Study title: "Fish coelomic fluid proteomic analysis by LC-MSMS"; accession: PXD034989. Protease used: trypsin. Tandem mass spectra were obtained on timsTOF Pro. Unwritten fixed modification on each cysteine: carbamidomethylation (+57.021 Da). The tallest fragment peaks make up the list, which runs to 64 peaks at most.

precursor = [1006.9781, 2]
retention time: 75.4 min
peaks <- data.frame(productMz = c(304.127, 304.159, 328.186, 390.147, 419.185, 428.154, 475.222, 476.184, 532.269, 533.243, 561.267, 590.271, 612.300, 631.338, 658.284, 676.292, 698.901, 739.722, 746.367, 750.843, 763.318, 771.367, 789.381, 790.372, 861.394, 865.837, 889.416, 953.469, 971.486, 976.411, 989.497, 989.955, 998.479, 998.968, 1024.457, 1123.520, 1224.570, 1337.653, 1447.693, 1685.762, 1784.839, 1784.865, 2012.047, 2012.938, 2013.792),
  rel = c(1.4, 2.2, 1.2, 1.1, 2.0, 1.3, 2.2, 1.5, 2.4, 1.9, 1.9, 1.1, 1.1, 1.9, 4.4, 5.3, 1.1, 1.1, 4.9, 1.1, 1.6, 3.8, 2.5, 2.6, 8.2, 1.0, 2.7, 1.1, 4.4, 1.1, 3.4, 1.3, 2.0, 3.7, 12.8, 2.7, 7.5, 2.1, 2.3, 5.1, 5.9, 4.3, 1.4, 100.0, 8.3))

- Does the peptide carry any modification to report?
  Yes, the peptide is modified: oxidation on M4.

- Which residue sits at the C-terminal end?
  Arginine (R)

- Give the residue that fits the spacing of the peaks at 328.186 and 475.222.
  Gap: 147.036 | Match: methionine (M) with oxidation | Residue mass: 147.035

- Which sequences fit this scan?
  1. IDVM[+15.9949]AGSISVYDDVLDER [99%]

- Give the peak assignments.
  - y2, 304.159
- b3, 328.186
- y3, 419.185
- b4, 475.222
- y4, 532.269
- y5, 631.338
- y6, 746.367
- y7, 861.394
- b10-H2O, 971.486
- b10, 989.497
- precursor-NH3 2+, 998.479
- y8, 1024.457
- y9, 1123.520
- y15, 1685.762
- y16, 1784.839
- precursor, 2012.938

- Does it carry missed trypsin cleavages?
  No missed cleavages.

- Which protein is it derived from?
  Ig-like domain-containing protein (A0A8C1TGP7, Cyprinus carpio), residues 67 to 84 (other genes whose proteins hold it: 1).